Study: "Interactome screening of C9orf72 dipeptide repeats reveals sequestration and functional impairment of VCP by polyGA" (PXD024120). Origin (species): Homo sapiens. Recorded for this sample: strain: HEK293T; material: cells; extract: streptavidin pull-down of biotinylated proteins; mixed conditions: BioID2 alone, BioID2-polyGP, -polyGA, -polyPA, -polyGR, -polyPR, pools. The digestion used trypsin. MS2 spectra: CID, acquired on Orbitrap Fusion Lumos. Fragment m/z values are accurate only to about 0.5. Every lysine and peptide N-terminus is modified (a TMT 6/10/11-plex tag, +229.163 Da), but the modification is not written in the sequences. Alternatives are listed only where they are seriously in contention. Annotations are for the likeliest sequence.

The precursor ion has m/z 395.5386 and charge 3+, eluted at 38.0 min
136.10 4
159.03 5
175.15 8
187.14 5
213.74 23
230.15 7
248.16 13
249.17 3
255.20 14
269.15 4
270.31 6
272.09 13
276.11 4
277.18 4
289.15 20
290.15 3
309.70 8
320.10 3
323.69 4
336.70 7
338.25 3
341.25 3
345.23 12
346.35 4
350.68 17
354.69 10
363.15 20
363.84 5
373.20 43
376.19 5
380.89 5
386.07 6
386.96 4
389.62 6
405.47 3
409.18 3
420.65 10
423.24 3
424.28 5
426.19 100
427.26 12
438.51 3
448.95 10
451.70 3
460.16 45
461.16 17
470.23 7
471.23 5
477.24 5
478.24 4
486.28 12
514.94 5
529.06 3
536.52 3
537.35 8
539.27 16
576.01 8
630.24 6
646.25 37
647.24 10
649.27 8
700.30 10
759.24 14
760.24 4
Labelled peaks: 159.03 [immonium W] | 175.15 [y1] | 213.74 [y3²⁺] | 270.31 [y4²⁺] | 272.09 [y2-NH3] | 289.15 [y2] | 345.23 [b1] | 363.15 [y5²⁺] | 409.18 [y3-NH3] | 420.65 [y6²⁺] | 426.19 [y3] | 427.26 [y3 iso1] | 448.95 [b5²⁺] | 460.16 [b2] | 461.16 [b2 iso1] | 539.27 [y4] | 646.25 [b3] | 647.24 [b3 iso1] | 759.24 [b4] | 760.24 [b4 iso1]
Match: DDWLHNR
Confidence in the match: 0.99
Modifications: only the fixed ones | Elemental formula: C49[13C]4H78N15[15N]O15 | Matched intensity: 57% | Backbone bonds with an ion: 6 of 6 | Source protein: CCAAT/enhancer-binding protein zeta (CEBPZ, Q03701) | Residues: 1020-1026 | Protein's organism: Homo sapiens | Neutral mass: 1183.594 Da | Residues whose order the peaks leave open: none